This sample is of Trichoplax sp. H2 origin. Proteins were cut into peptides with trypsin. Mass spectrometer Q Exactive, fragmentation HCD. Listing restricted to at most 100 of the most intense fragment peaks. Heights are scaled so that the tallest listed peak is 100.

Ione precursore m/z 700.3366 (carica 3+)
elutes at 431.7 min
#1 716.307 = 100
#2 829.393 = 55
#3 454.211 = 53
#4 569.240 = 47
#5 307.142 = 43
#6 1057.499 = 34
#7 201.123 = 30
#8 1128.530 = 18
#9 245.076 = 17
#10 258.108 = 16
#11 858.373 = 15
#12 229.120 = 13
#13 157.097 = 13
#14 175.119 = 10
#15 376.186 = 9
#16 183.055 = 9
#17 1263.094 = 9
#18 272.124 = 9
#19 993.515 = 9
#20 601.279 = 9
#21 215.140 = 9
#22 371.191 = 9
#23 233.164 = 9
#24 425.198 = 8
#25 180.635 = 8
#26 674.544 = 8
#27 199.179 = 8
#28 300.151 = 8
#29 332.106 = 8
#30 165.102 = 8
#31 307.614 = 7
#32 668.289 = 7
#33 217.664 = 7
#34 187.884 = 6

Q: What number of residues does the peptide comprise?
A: Peptide length = 18 residues.

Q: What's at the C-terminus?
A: K = lysine.

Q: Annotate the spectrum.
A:
157.097,b2
201.123,int(SI)
229.120,int(DI)
245.076,int(DE)
258.108,int(QE)
272.124,b3
307.142,y2
332.106,int(DES)
371.191,int(IQE)
376.186,int(LFD)
454.211,y3
569.240,y4
601.279,b6
716.307,y5
829.393,y6
858.373,b8
1057.499,y8
1128.530,y9

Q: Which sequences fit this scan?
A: GVDESIQELADILFDFC[+57.0215]K - 99%

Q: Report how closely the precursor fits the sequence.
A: With a calculated m/z of 700.3382, the error comes to -2.3 ppm.

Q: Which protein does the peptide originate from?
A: Glycogen [starch] synthase (TRIADDRAFT_20144, B3RJN2, Trichoplax adhaerens), residues 547 to 564.

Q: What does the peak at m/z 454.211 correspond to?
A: The peak at m/z 454.211 is y3: the last 3 residues (FCK), charge 1+.